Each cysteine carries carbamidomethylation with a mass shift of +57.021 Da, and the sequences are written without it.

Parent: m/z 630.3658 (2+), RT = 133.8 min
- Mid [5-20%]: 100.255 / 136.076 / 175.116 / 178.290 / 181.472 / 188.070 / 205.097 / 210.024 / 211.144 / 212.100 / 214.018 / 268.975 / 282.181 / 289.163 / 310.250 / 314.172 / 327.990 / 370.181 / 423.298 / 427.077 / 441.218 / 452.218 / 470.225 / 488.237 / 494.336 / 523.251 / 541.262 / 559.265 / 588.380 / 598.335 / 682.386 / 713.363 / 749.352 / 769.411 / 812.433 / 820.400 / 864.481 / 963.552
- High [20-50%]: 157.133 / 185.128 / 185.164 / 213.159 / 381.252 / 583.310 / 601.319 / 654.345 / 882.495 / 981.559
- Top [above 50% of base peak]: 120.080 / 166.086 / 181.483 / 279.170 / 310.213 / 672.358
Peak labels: 166.086: y1 +F, 279.170: y2 +I, 588.380: y5 +PIV, 185.128: b2 +AL, 314.172: b3 +E, 488.237: b5 +SS, 601.319: b6 +I, 672.358: b7 +A, 769.411: b8 +P, 882.495: b9 +I, 981.559: b10 +V, 470.225: b5-18, 583.310: b6-18, 654.345: b7-18, 864.481: b9-18, 963.552: b10-18, 157.133: a2, 185.164: int. IV-28, 211.144: int. PI, 213.159: int. IV, 282.181: int. IAP, 310.213: int. PIV, 381.252: int. APIV, 423.298: int. PIVI, 120.080: immonium F
Candidates:
* ALESSIAPIVIF | 99%
PTMs: none
Calculated monoisotopic mass: 1258.7173 Da
Mass error: -0.2 ppm
Bonds covered: 9 of 11
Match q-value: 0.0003
Protein's organism: Homo sapiens
Measured neutral mass: 1258.717 Da
Cleavage: one end was not made by the enzyme

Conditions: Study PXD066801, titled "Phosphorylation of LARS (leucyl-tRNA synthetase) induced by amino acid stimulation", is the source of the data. Organism: Homo sapiens. The study asks which post-translational modifications leucyl-tRNA synthetase (LARS) acquires when cells are stimulated with amino acids, linked to its lysosomal, mTORC1-activating role. FLAG-tagged LARS expressed in HEK293T cells was affinity-purified after 24 h amino acid starvation or after 1 h amino acid restimulation, and the LARS gel band was analysed for phosphorylation. Recorded for this sample: strain: HEK293T; material: cells; genotype: overexpression of FLAG-tagged LARS; extract: anti-FLAG affinity purification, in-gel digest of LARS band. Digestion was done with trypsin. Measured on Orbitrap Eclipse.